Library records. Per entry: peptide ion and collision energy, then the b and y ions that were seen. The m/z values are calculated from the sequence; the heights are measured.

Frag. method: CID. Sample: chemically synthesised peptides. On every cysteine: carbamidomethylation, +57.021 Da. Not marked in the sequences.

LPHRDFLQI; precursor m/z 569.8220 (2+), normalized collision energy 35
211.144[3] b2
252.656[1] b4^2
260.160[4] y2
310.169[1] b5^2
348.203[1] b3
373.245[2] y3
383.703[1] b6^2
396.224[1] y6^2
440.245[5] b7^2
464.754[100] y7^2
504.275[48] b8^2
504.304[48] b4
513.280[36] y8^2
520.313[2] y4
619.331[3] b5
635.340[1] y5
766.399[5] b6
791.441[4] y6
879.484[15] b7
928.500[7] y7
1007.542[2] b8
1025.553[1] y8

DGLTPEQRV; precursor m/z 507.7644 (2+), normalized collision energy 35
173.056[2] b2
266.148[2] y4^2
274.187[4] y2
286.140[16] b3
314.674[5] y5^2
365.198[23] y6^2
387.187[51] b4
402.246[4] y3
421.740[13] y7^2
449.225[72] b8^2
450.251[83] y8^2
484.240[21] b5
531.289[5] y4
613.283[13] b6
628.341[100] y5
729.389[49] y6
741.341[3] b7
842.473[2] y7
897.442[8] b8
899.495[2] y8

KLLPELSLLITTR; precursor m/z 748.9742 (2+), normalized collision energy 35
242.186[1] b2
276.167[1] y2
355.270[12] b3
377.214[4] y3
391.245[1] b7^2
402.253[4] y7^2
490.298[8] y4
504.329[1] b9^2
523.316[1] y9^2
571.843[7] y10^2
581.366[3] b5
603.382[6] y5
611.394[1] b11^2
628.385[15] y11^2
694.450[6] b6
716.466[11] y6
781.482[1] b7
803.499[12] y7
894.566[3] b8
916.583[8] y8
1007.650[3] b9
1045.625[4] y9
1120.734[2] b10
1142.678[100] y10
1221.782[1] b11
1255.762[13] y11
1322.829[2] b12
1368.846[6] y12

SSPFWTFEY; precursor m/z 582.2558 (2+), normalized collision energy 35
175.071[1] b2
182.081[10] y1
272.124[1] b3
311.124[12] y2
419.193[17] b4
458.192[43] y3
559.240[100] y4
605.272[68] b5
706.320[39] b6
745.319[17] y5
853.388[10] b7
892.388[1] y6
982.430[21] b8
989.440[1] y7

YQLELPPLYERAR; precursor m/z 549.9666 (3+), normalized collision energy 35
175.119[1] y1
246.156[1] y2
266.154[1] y4^2
292.129[100] b2
347.685[1] y5^2
402.257[1] y3
405.213[24] b3
501.280[2] y8^2
534.256[12] b4
557.822[32] y9^2
622.343[94] y10^2
647.340[10] b5
694.363[1] y5
737.390[1] b12^2
742.915[10] y12^2
744.393[2] b6
807.447[1] y6
841.445[1] b7
904.500[1] y7
954.529[1] b8
1001.553[1] y8
1114.637[1] y9
1246.635[1] b10

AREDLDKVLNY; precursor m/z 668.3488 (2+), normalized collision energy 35
228.146[17] b2
293.153[1] b5^2
296.124[27] y2
357.188[7] b3
376.203[1] y6^2
409.208[17] y3
414.714[4] b7^2
432.745[1] y7^2
464.248[39] b8^2
472.215[53] b4
490.258[5] y8^2
508.277[8] y4
520.790[63] b9^2
577.812[41] b10^2
585.299[27] b5
632.830[3] y10^2
636.372[43] y5
700.326[100] b6
751.398[7] y6
828.421[45] b7
864.483[24] y7
927.489[41] b8
979.509[3] y8
1040.573[83] b9
1108.552[4] y9
1154.616[4] b10

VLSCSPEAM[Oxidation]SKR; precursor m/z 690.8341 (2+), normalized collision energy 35
213.160[5] b2
300.192[4] b3
303.214[1] y2
369.184[2] y6^2
390.246[6] y3
417.711[6] y7^2
460.222[2] b4
461.227[5] y8^2
537.281[5] y4
541.242[17] y9^2
547.254[3] b5
584.758[100] y10^2
603.778[1] b11^2
608.318[14] y5
641.300[24] y11^2
644.307[1] b6
737.361[3] y6
773.350[4] b7
834.414[64] y7
844.387[1] b8
921.446[32] y8
991.422[2] b9
1078.454[1] b10
1081.476[8] y9
1168.509[22] y10
1206.549[3] b11
1281.593[1] y11

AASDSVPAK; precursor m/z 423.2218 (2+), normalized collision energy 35
143.081[5] b2
147.113[5] y1
218.150[1] y2
230.114[2] b3
251.155[1] y5^2
315.203[7] y3
345.140[2] b4
352.185[5] y7^2
414.271[100] y4
432.173[2] b5
501.303[2] y5
531.241[5] b6
616.330[4] y6
628.294[1] b7
699.331[3] b8
703.362[21] y7
774.399[1] y8